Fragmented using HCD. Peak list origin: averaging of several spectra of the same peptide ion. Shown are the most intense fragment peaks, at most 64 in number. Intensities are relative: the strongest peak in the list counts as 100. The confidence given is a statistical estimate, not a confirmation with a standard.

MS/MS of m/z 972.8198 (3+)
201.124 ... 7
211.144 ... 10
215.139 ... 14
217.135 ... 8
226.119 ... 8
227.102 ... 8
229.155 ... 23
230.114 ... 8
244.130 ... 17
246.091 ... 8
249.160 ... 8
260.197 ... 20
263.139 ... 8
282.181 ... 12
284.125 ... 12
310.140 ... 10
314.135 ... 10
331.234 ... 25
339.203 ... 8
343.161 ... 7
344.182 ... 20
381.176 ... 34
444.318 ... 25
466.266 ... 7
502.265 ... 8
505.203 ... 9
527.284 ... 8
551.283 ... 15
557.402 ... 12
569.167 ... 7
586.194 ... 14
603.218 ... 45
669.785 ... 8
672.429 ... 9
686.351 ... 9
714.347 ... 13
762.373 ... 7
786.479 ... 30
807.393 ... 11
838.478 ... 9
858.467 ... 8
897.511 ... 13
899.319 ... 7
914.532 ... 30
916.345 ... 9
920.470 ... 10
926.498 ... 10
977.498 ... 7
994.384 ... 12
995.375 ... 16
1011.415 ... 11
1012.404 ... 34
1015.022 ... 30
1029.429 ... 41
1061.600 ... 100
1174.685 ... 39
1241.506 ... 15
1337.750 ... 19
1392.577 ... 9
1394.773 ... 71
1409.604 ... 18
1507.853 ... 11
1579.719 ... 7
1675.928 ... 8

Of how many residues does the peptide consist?
Peptide length = 26 residues.

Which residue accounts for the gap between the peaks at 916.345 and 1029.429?
They sit 113.084 apart, and that matches leucine or isoleucine (L/I) (residue mass 113.084).

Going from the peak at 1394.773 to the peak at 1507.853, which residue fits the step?
With a residue mass of 113.084, leucine or isoleucine (L/I) matches the gap of 113.080.

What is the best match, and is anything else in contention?
MNNNEPDTLPDPAIGYIFQNDILALK
Posterior probability: 0.99

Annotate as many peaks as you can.
260.197 (y2), 331.234 (y3), 444.318 (y4), 557.402 (y5), 672.429 (y6), 786.479 (y7), 914.532 (y8), 1061.600 (y9), 1174.685 (y10), 1337.750 (y11), 1394.773 (y12), 1507.853 (y13), 1675.928 (y15), 838.478 (y15²⁺), 246.091 (b2), 603.218 (b5), 916.345 (b8), 1029.429 (b9), 1241.506 (b11), 1409.604 (b13), 1579.719 (b15), 897.511 (y8-NH3), 586.194 (b5-NH3), 899.319 (b8-NH3), 1011.415 (b9-H2O), 1012.404 (b9-NH3), 1392.577 (b13-NH3), 211.144 (LP internal), 215.139 (TL internal), 227.102 (EP internal), 282.181 (PAI internal), 284.125 (DPA internal), 310.140 (PDP internal), 314.135 (PDT internal), 339.203 (PAIG internal), 343.161 (NDI internal), 381.176 (PDPA internal), 502.265 (PAIGY internal), 505.203 (FQND internal), 551.283 (PDPAIG internal)

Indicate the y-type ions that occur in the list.
y2, y3, y4, y5, y6, y7, y8, y9, y10, y11, y12, y13 and y15.

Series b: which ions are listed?
b2, b5, b8, b9, b11, b13 and b15.

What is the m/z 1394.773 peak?
Ion: y12. m/z: 1394.773. Corresponds to the last 12 residues (GYIFQNDILALK), charge 1+.